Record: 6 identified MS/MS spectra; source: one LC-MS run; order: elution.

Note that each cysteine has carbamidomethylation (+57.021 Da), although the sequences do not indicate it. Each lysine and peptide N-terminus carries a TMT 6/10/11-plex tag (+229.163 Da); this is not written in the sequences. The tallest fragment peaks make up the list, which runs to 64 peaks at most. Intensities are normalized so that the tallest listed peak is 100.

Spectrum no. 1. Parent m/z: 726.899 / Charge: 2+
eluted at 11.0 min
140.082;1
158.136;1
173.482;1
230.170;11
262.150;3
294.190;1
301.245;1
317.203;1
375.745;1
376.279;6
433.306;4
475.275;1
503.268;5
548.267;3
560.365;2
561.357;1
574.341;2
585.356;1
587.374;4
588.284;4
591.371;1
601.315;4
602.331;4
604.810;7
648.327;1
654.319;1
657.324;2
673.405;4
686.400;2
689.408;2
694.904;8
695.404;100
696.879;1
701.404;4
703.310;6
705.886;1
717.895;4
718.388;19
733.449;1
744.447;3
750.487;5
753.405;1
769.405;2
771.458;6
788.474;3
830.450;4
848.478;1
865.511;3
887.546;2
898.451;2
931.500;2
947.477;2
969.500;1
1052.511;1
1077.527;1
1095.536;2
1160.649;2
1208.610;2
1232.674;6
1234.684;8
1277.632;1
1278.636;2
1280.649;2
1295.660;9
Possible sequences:
#1 NEDDAFRK | 90%
PTMs: only the fixed ones
Molecular formula: C57[13C]8H103N15[15N]2O20
Residues the ladder does not order: N1-D3, A5-R7
Annotation:
140.082;1 ?
158.136;1 ?
173.482;1 ?
230.170;11 whole tag
262.150;3 ?
294.190;1 ?
301.245;1 ?
317.203;1 ?
375.745;1 y4++
376.279;6 y1+
433.306;4 ?
475.275;1 ?
503.268;5 ?
548.267;3 ?
560.365;2 ?
561.357;1 ?
574.341;2 ?
585.356;1 ?
587.374;4 ?
588.284;4 b3+
591.371;1 ?
601.315;4 ?
602.331;4 ?
604.810;7 ?
648.327;1 ?
654.319;1 ?
657.324;2 ?
673.405;4 ?
686.400;2 ?
689.408;2 ?
694.904;8 ?
695.404;100 ?
696.879;1 ?
701.404;4 ?
703.310;6 b4+
705.886;1 ?
717.895;4 parent-H2O++
718.388;19 parent-NH3++
733.449;1 y4-NH3+
744.447;3 ?
750.487;5 y4+
753.405;1 ?
769.405;2 ?
771.458;6 ?
788.474;3 ?
830.450;4 ?
848.478;1 y5-NH3+
865.511;3 y5+
887.546;2 ?
898.451;2 ?
931.500;2 ?
947.477;2 ?
969.500;1 ?
1052.511;1 ?
1077.527;1 b7+
1095.536;2 ?
1160.649;2 ?
1208.610;2 ?
1232.674;6 ?
1234.684;8 ?
1277.632;1 ?
1278.636;2 ?
1280.649;2 ?
1295.660;9 ?

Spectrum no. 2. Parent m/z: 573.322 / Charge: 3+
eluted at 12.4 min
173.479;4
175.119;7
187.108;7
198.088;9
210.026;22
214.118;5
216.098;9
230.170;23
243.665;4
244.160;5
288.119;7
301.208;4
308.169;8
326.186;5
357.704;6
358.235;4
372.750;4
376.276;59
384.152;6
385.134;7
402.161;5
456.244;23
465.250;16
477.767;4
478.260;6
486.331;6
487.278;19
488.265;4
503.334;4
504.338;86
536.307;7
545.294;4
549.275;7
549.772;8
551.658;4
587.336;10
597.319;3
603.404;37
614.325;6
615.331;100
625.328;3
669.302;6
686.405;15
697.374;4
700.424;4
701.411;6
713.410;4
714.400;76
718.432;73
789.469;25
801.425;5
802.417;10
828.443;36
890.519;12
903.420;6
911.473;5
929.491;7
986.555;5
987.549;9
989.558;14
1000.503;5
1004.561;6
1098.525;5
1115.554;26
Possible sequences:
#1 AGEQVNTADVQK | 99%
PTMs: only the fixed ones
Molecular formula: C67[13C]8H126N18[15N]2O25
Residues the ladder does not order: G2-E3
Annotation:
173.479;4 ?
175.119;7 ?
187.108;7 ?
198.088;9 internal NT-H2O
210.026;22 ?
214.118;5 internal VN
216.098;9 internal NT
230.170;23 whole tag
243.665;4 ?
244.160;5 y2-NH3++
288.119;7 internal TAD
301.208;4 b1+
308.169;8 ?
326.186;5 ?
357.704;6 ?
358.235;4 ?
372.750;4 ?
376.276;59 y1+
384.152;6 ?
385.134;7 ?
402.161;5 internal NTAD
456.244;23 ?
465.250;16 ?
477.767;4 ?
478.260;6 ?
486.331;6 ?
487.278;19 b3+
488.265;4 ?
503.334;4 ?
504.338;86 y2+
536.307;7 ?
545.294;4 ?
549.275;7 ?
549.772;8 ?
551.658;4 ?
587.336;10 a4+
597.319;3 b4-H2O+
603.404;37 y3+
614.325;6 ?
615.331;100 b4+
625.328;3 ?
669.302;6 ?
686.405;15 a5+
697.374;4 b5-NH3+
700.424;4 y4-H2O+
701.411;6 y4-NH3+
713.410;4 ?
714.400;76 b5+
718.432;73 y4+
789.469;25 y5+
801.425;5 ?
802.417;10 ?
828.443;36 b6+
890.519;12 y6+
903.420;6 ?
911.473;5 b7-H2O+
929.491;7 b7+
986.555;5 y7-H2O+
987.549;9 ?
989.558;14 ?
1000.503;5 ?
1004.561;6 y7+
1098.525;5 b9-NH3+
1115.554;26 b9+

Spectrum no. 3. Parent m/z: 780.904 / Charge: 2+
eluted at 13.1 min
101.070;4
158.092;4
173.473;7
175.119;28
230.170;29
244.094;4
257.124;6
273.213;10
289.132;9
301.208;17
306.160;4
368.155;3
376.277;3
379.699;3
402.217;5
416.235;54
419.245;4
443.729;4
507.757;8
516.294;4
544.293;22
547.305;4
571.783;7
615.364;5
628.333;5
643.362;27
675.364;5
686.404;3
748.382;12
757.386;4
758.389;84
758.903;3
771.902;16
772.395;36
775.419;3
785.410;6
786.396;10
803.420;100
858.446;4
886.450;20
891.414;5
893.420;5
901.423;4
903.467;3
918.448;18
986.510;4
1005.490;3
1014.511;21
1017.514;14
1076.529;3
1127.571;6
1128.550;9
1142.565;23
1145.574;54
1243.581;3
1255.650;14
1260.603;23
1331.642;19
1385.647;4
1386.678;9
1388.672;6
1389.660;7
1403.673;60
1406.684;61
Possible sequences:
#1 ADQVDQQQLMR | 99%
PTMs: only the fixed ones
Molecular formula: C61[13C]4H110N19[15N]O22S
Residues the ladder does not order: none
Annotation:
101.070;4 imm. Q
158.092;4 y1-NH3+
173.473;7 ?
175.119;28 y1+
230.170;29 whole tag
244.094;4 internal DQ
257.124;6 internal QQ
273.213;10 a1+
289.132;9 y2-NH3+
301.208;17 b1+
306.160;4 y2+
368.155;3 ?
376.277;3 ?
379.699;3 ?
402.217;5 y6++
416.235;54 b2+
419.245;4 y3+
443.729;4 ?
507.757;8 ?
516.294;4 a3+
544.293;22 b3+
547.305;4 y4+
571.783;7 ?
615.364;5 a4+
628.333;5 ?
643.362;27 b4+
675.364;5 y5+
686.404;3 ?
748.382;12 ?
757.386;4 ?
758.389;84 b5+
758.903;3 ?
771.902;16 parent-H2O++
772.395;36 parent-NH3++
775.419;3 ?
785.410;6 ?
786.396;10 y6-NH3+
803.420;100 y6+
858.446;4 ?
886.450;20 b6+
891.414;5 ?
893.420;5 ?
901.423;4 y7-NH3+
903.467;3 ?
918.448;18 y7+
986.510;4 a7+
1005.490;3 ?
1014.511;21 b7+
1017.514;14 y8+
1076.529;3 ?
1127.571;6 y9-H2O+
1128.550;9 y9-NH3+
1142.565;23 b8+
1145.574;54 y9+
1243.581;3 y10-NH3+
1255.650;14 b9+
1260.603;23 y10+
1331.642;19 ?
1385.647;4 ?
1386.678;9 ?
1388.672;6 ?
1389.660;7 ?
1403.673;60 ?
1406.684;61 ?

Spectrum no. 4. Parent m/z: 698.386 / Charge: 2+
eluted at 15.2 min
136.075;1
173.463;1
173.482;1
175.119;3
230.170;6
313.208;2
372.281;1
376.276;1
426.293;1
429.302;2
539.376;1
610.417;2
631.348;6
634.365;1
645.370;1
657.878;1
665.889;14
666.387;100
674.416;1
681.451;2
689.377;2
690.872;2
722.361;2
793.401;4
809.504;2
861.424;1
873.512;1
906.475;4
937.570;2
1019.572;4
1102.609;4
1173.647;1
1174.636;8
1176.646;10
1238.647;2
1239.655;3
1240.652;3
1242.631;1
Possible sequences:
#1 M[Oxidation]LIAAQQYGR | 90%
PTMs: oxidation on M1
Molecular formula: C58[13C]4H103N16[15N]O17S
Residues the ladder does not order: A5-Q6, Q7-G9
Annotation:
136.075;1 imm. Y
173.463;1 ?
173.482;1 ?
175.119;3 y1+
230.170;6 whole tag
313.208;2 ?
372.281;1 ?
376.276;1 ?
426.293;1 b2-CH4SO+
429.302;2 ?
539.376;1 b3-CH4SO+
610.417;2 b4-CH4SO+
631.348;6 ?
634.365;1 ?
645.370;1 ?
657.878;1 ?
665.889;14 ?
666.387;100 parent-CH4SO++
674.416;1 b4+
681.451;2 b5-CH4SO+
689.377;2 parent-H2O++
690.872;2 ?
722.361;2 y6+
793.401;4 y7+
809.504;2 ?
861.424;1 ?
873.512;1 b6+
906.475;4 y8+
937.570;2 b7-CH4SO+
1019.572;4 y9+
1102.609;4 ?
1173.647;1 ?
1174.636;8 ?
1176.646;10 ?
1238.647;2 ?
1239.655;3 ?
1240.652;3 ?
1242.631;1 ?

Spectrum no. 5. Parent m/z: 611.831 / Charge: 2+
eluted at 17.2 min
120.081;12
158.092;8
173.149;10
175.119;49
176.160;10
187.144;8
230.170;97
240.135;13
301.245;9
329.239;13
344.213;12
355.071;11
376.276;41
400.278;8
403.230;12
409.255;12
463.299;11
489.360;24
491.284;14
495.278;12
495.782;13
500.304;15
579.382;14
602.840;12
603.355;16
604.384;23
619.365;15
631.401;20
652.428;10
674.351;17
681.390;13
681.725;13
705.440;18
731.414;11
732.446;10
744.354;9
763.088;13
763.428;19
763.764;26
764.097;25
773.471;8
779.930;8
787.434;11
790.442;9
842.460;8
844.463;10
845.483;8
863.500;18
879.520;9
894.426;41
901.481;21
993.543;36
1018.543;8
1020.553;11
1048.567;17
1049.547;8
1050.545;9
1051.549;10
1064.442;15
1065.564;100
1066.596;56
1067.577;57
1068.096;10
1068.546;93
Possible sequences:
#1 VACNLGGFR | 99%
PTMs: only the fixed ones
Molecular formula: C50[13C]4H88N15[15N]O14S
Residues the ladder does not order: C3-N4
Annotation:
120.081;12 imm. F
158.092;8 y1-NH3+
173.149;10 ?
175.119;49 y1+
176.160;10 ?
187.144;8 ?
230.170;97 whole tag
240.135;13 ?
301.245;9 a1+
329.239;13 b1+
344.213;12 ?
355.071;11 ?
376.276;41 ?
400.278;8 b2+
403.230;12 ?
409.255;12 ?
463.299;11 ?
489.360;24 ?
491.284;14 ?
495.278;12 ?
495.782;13 ?
500.304;15 ?
579.382;14 ?
602.840;12 ?
603.355;16 ?
604.384;23 ?
619.365;15 ?
631.401;20 ?
652.428;10 ?
674.351;17 b4+
681.390;13 ?
681.725;13 ?
705.440;18 ?
731.414;11 ?
732.446;10 ?
744.354;9 ?
763.088;13 ?
763.428;19 ?
763.764;26 ?
764.097;25 ?
773.471;8 ?
779.930;8 ?
787.434;11 b5+
790.442;9 ?
842.460;8 ?
844.463;10 b6+
845.483;8 ?
863.500;18 ?
879.520;9 ?
894.426;41 y8+
901.481;21 b7+
993.543;36 ?
1018.543;8 ?
1020.553;11 ?
1048.567;17 ?
1049.547;8 ?
1050.545;9 ?
1051.549;10 ?
1064.442;15 ?
1065.564;100 ?
1066.596;56 ?
1067.577;57 ?
1068.096;10 ?
1068.546;93 ?

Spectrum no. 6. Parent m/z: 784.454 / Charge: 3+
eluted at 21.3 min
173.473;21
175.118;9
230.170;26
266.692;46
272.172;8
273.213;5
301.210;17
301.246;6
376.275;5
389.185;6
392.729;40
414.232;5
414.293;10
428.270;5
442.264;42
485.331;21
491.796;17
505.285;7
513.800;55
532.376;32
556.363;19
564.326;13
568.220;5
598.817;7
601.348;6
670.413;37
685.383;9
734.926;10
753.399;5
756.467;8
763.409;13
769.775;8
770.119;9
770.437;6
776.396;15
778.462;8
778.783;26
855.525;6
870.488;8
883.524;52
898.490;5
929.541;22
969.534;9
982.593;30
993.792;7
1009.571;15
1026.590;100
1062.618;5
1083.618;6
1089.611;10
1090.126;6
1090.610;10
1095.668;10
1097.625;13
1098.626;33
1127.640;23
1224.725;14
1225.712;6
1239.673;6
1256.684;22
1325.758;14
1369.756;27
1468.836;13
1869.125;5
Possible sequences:
#1 AIAANNVVLETPPNADKR | 99%
PTMs: only the fixed ones
Molecular formula: C97[13C]8H177N27[15N]2O31
Residues the ladder does not order: N6-V7, P13-D16
Annotation:
173.473;21 ?
175.118;9 y1+
230.170;26 whole tag
266.692;46 y2++
272.172;8 ?
273.213;5 a1+
301.210;17 b1+
301.246;6 ?
376.275;5 ?
389.185;6 ?
392.729;40 ?
414.232;5 ?
414.293;10 b2+
428.270;5 ?
442.264;42 ?
485.331;21 b3+
491.796;17 ?
505.285;7 y7-NH3++
513.800;55 y7++
532.376;32 y2+
556.363;19 b4+
564.326;13 y8++
568.220;5 ?
598.817;7 ?
601.348;6 ?
670.413;37 b5+
685.383;9 y10++
734.926;10 y11++
753.399;5 ?
756.467;8 ?
763.409;13 ?
769.775;8 ?
770.119;9 ?
770.437;6 ?
776.396;15 ?
778.462;8 parent-H2O+++
778.783;26 parent-NH3+++
855.525;6 a7+
870.488;8 ?
883.524;52 b7+
898.490;5 y14++
929.541;22 y6+
969.534;9 y16++
982.593;30 b8+
993.792;7 ?
1009.571;15 y7-NH3+
1026.590;100 y7+
1062.618;5 ?
1083.618;6 ?
1089.611;10 ?
1090.126;6 ?
1090.610;10 ?
1095.668;10 b9+
1097.625;13 ?
1098.626;33 ?
1127.640;23 y8+
1224.725;14 b10+
1225.712;6 ?
1239.673;6 y9-NH3+
1256.684;22 y9+
1325.758;14 b11+
1369.756;27 y10+
1468.836;13 y11+
1869.125;5 ?

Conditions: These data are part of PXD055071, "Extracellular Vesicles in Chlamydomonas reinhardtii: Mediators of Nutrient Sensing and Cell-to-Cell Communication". The sample originates from Chlamydomonas reinhardtii. Experimental condition: material: extracellular vesicles from culture medium. Protein cleavage by trypsin. Setup: Orbitrap Fusion, HCD.